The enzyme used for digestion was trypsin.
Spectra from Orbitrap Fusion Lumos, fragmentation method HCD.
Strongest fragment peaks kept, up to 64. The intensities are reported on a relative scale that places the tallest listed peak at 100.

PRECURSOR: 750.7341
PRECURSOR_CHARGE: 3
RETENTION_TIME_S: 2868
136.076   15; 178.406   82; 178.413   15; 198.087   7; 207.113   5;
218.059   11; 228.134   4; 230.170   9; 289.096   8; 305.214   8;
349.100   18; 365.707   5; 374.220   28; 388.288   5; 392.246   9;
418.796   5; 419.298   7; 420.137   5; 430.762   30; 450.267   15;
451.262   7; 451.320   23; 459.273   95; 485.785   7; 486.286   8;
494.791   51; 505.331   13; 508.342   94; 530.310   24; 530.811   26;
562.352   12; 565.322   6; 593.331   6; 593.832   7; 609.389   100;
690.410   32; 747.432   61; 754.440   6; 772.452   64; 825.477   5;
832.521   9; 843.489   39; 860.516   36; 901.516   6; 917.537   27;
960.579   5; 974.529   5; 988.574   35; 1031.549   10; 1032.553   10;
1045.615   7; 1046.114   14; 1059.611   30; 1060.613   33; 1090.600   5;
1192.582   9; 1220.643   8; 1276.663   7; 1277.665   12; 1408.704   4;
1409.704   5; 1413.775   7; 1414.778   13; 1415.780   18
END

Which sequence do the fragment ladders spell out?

The 3+ precursor ion, m/z 750.7341, has neutral mass 2249.180 Da.

y ions, from the C-terminus, starting at water plus a proton (19.018):
y1 451.320: +432.302 = K(+304.21)
y2 508.342: +57.022 = G
y3 609.389: +101.047 = T
y4 772.452: +163.063 = Y
y5 843.489: +71.037 = A
y6 974.529: +131.040 = M
y7 1031.549: +57.020 = G
From the last y ion to the intact peptide (MH+): 1218.64 = an unresolved gap

b ladder, read from the N-terminal end, beginning with a proton (1.007):
b1 392.246: +391.239 = S with the terminal +304.21
b2 505.331: +113.085 = L/I
b3 562.352: +57.021 = G
b4 690.410: +128.058 = Q
b5 747.432: +57.022 = G
b6 860.516: +113.084 = L/I
b7 917.537: +57.021 = G
b8 988.574: +71.037 = A
b9 1059.611: +71.037 = A
b11 1276.663: +217.052 = tentatively C(+57.02) + G, order unknown

The complement of y 1031.549 lies 160.04 from b 1059.611: C(+57.02)

Match = [TMTpro]-SLGQGLGAAC[Carbamidomethyl]GMAYTGK[TMTpro], mass (calc.) = 2249.179 Da. These steps cannot tell L from I.

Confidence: secure
Fragment matches:
y3 609.389
y2 508.342
y4 772.452
b5 747.432
y5 843.489
b6 860.516
b8 988.574
b9 13C 1060.613
b4 690.410
b9 1059.611
b7 917.537
y1 451.320
int C[Carbamidomethyl]GM 349.100
Imm-Y 136.076
b2 505.331
b3 562.352
int C[Carbamidomethyl]G 218.059
y7 13C 1032.553
y7 1031.549
b1 392.246
a6 832.521
int AC[Carbamidomethyl]G 289.096
whole tag 305.214
b11 1276.663
y4-H2O 754.440
y5-H2O 825.477
y6 974.529
int AC[Carbamidomethyl]GM 420.137
a8 960.579
int GLG 228.134